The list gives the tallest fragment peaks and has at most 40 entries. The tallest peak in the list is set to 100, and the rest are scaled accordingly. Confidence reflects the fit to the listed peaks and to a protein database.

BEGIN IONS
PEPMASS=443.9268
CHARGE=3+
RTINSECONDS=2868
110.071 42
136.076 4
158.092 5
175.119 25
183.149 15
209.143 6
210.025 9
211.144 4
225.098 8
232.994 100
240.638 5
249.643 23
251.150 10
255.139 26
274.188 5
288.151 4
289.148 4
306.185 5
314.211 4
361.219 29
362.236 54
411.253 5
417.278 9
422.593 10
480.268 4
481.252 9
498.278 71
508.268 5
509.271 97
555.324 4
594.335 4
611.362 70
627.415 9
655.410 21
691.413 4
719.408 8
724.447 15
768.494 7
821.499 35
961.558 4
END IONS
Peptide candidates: {"[+304.2071]-GM[+15.9949]PLLHSVR": "confident"}
PTMs: a TMTpro tag on the N-terminus and oxidation on M2 | Molecular formula: C52[13C]7H101N15[15N]2O15S | Precursor mass error: +2.0 ppm | Share of listed intensity explained: 76% | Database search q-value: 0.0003 | Organism: Mus musculus
Explained peaks:
175.119 y1
274.188 y2
361.219 y3
498.278 y4
249.643 y4^2
611.362 y5
306.185 y5^2
724.447 y6
821.499 y7
411.253 y7^2
362.236 b1
509.271 b2
719.408 b4
158.092 y1-NH3
480.268 y4-H2O
481.252 y4-NH3
240.638 y4-H2O^2
594.335 y5-NH3
655.410 b4-CH4SO
768.494 b5-CH4SO
691.413 a4
422.593 precursor-CH4SO^3
183.149 internal-PL-CO
211.144 internal-PL
225.098 internal-HS
251.150 internal-LH
110.071 Imm-H

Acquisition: Species listed for the study: Acyrthosiphon pisum and Mus musculus. Proteins were cut into peptides with trypsin. The peptide ions were fragmented by HCD.